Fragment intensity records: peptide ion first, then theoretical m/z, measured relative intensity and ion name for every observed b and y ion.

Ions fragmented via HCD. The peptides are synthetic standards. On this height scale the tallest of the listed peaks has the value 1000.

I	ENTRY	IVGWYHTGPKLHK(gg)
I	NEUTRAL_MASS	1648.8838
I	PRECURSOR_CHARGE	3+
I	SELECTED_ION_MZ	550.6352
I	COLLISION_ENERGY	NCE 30
* 719.373:1000 "y11²⁺"
* 768.907:300 "y12²⁺"
* 597.823:170 "y9²⁺"
* 894.516:150 "y7"
* 516.291:140 "y8²⁺"
* 793.468:130 "y6"
* 213.160:110 "b2"
* 261.156:110 "y1"
* 398.215:110 "y2"
* 690.862:110 "y10²⁺"
* 1031.574:70 "y8"
* 511.299:40 "y3"
* 736.446:30 "y5"
* 270.181:20 "b3"
* 619.324:20 "b5"
* 1194.638:20 "y9"
* 397.238:10 "y6²⁺"
* 447.761:10 "y7²⁺"
* 695.375:10 "b12²⁺"
//

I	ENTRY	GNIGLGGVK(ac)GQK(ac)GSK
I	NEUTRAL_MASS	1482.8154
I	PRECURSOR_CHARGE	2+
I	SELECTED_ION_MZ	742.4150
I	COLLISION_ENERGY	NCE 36
* 1029.569:1000 "y10"
* 646.352:940 "y6"
* 816.457:730 "y7"
* 172.072:600 "b2"
* 461.272:530 "y4"
* 1199.674:320 "y12"
* 972.547:300 "y9"
* 342.177:290 "b4"
* 291.166:260 "y3"
* 285.156:200 "b3"
* 1142.653:140 "y11"
* 589.330:120 "y5"
* 915.526:120 "y8"
* 455.261:80 "b5"
* 147.113:70 "y1"
* 234.145:70 "y2"
* 408.732:60 "y7²⁺"
* 569.304:60 "b7"
* 458.267:50 "y8²⁺"
* 512.283:50 "b6"
* 515.288:10 "y10²⁺"
* 571.830:10 "y11²⁺"
* 1312.758:10 "y13"
//

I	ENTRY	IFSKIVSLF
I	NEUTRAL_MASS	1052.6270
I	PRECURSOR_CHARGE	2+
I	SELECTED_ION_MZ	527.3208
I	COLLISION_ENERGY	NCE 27
* 166.086:1000 "y1"
* 793.482:860 "y7"
* 775.471:470 "b7"
* 261.160:320 "b2"
* 888.555:320 "b8"
* 940.550:300 "y8"
* 279.170:170 "y2"
* 688.439:160 "b6"
* 589.371:80 "b5"
* 476.287:70 "b4"
* 366.202:40 "y3"
* 706.450:40 "y6"
* 348.192:30 "b3"
* 388.239:30 "b7²⁺"
* 465.271:30 "y4"
* 444.781:20 "b8²⁺"
* 470.779:10 "y8²⁺"
* 578.355:10 "y5"
//

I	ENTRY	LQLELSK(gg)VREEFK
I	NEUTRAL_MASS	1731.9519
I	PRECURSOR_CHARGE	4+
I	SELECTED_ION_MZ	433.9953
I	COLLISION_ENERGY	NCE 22
* 568.807:1000 "y8²⁺"
* 625.349:670 "y9²⁺"
* 497.944:500 "y11³⁺"
* 242.150:380 "b2"
* 525.291:300 "y7²⁺"
* 484.277:290 "b4"
* 689.870:280 "y10²⁺"
* 540.630:230 "y12³⁺"
* 404.222:190 "y6²⁺"
* 355.234:130 "b3"
* 417.235:120 "y9³⁺"
* 294.181:100 "y2"
* 379.540:100 "y8³⁺"
* 597.361:70 "b5"
* 529.623:40 "b12³⁺"
* 354.687:30 "y5²⁺"
* 147.113:20 "y1"
* 350.529:20 "y7³⁺"
* 460.249:20 "y10³⁺"
* 746.412:10 "y11²⁺"
//

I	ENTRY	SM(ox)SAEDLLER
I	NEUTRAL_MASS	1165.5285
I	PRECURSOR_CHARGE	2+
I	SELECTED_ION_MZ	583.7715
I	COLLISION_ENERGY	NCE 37
* 932.468:1000 "y8"
* 530.330:410 "y4"
* 175.119:400 "y1"
* 774.399:340 "y6"
* 845.436:330 "y7"
* 645.357:300 "y5"
* 235.075:260 "b2"
* 417.246:110 "y3"
* 304.162:90 "y2"
* 322.107:60 "b3"
//

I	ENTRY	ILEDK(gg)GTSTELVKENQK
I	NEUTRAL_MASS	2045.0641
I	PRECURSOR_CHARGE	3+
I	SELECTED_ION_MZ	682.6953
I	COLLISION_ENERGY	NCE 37
* 646.352:1000 "y5"
* 745.420:580 "y6"
* 518.257:450 "y4"
* 227.175:430 "b2"
* 147.113:360 "y1"
* 389.214:340 "y3"
* 1333.696:290 "y12"
* 858.504:270 "y7"
* 667.352:240 "y12²⁺"
* 1175.627:240 "y10"
* 788.420:190 "y13²⁺"
* 1088.595:190 "y9"
* 987.547:180 "y8"
* 275.171:110 "y2"
* 1276.674:110 "y11"
* 845.934:100 "y14²⁺"
* 910.455:100 "y15²⁺"
* 713.383:80 "b5"
* 195.111:70 "y3²⁺"
//

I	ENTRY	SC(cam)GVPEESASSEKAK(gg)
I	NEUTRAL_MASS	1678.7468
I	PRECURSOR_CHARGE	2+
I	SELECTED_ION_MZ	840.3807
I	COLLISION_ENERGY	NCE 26
* 1276.602:1000 "y11"
* 638.804:390 "y11²⁺"
* 404.160:310 "b4"
* 305.091:300 "b3"
* 248.070:100 "b2"
* 921.464:60 "y8"
* 1050.506:40 "y9"
* 716.849:30 "y13²⁺"
* 763.394:30 "y6"
* 1432.691:30 "y13"
* 460.288:20 "y3"
* 676.362:20 "y5"
* 834.432:20 "y7"
* 1179.549:20 "y10"
* 688.339:10 "y12²⁺"
* 759.298:10 "b7"
//

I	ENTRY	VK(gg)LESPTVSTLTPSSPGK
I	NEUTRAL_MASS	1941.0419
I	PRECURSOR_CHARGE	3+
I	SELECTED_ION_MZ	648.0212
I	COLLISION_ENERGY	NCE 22
* 673.352:1000 "y7"
* 572.304:840 "y6"
* 636.346:780 "y13²⁺"
* 786.436:390 "y8"
* 974.515:340 "y10"
* 869.473:320 "b7"
* 685.880:240 "b12²⁺"
* 968.541:230 "b8"
* 887.483:210 "y9"
* 484.774:150 "b8²⁺"
* 301.187:140 "y3"
* 435.240:130 "b7²⁺"
* 528.290:120 "b9²⁺"
* 671.372:110 "b5"
* 1156.621:90 "b10"
* 342.214:80 "b2"
* 1055.573:80 "b9"
* 286.656:70 "y6²⁺"
* 487.761:70 "y10²⁺"
* 635.356:60 "b11²⁺"
* 337.179:50 "y7²⁺"
* 578.814:50 "b10²⁺"
* 584.340:50 "b4"
* 1073.584:50 "y11"
* 204.134:30 "y2"
* 384.716:30 "b6²⁺"
* 388.219:30 "y4"
* 444.245:30 "y9²⁺"
* 455.298:30 "b3"
* 821.438:20 "b15²⁺"
* 1269.705:20 "b11"
* 1370.753:20 "b12"
//

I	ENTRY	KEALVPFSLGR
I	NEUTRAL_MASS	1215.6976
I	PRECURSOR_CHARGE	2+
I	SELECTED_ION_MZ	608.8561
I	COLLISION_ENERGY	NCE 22
* 676.378:1000 "y6"
* 541.334:610 "b5"
* 1088.610:230 "y10"
* 959.567:210 "y9"
* 775.446:190 "y7"
* 442.266:110 "b4"
* 258.145:80 "b2"
* 888.530:80 "y8"
* 329.182:60 "b3"
* 544.809:20 "y10²⁺"
* 579.325:10 "y5"
//

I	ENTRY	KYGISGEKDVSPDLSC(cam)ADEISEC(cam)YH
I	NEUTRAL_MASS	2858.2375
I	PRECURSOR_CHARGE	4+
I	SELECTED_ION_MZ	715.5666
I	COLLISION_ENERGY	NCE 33
* 156.077:1000 "y1"
* 695.245:790 "y5"
* 688.838:750 "b13²⁺"
* 319.140:260 "y2"
* 479.171:260 "y3"
* 808.329:260 "y6"
* 961.944:190 "b18²⁺"
* 745.380:170 "b14²⁺"
* 608.213:160 "y4"
* 582.798:140 "b11²⁺"
* 788.896:140 "b15²⁺"
* 1052.399:110 "y8"
* 462.271:80 "b4"
* 1026.465:80 "b19²⁺"
* 292.166:70 "b2"
* 735.367:70 "b7"
* 1077.557:70 "b10"
* 1164.589:70 "b11"
* 937.372:60 "y7"
* 868.912:50 "b16²⁺"
* 489.748:40 "b9²⁺"
* 526.267:40 "b15³⁺"
* 348.126:30 "y5²⁺"
* 539.282:30 "b10²⁺"
* 549.303:30 "b5"
//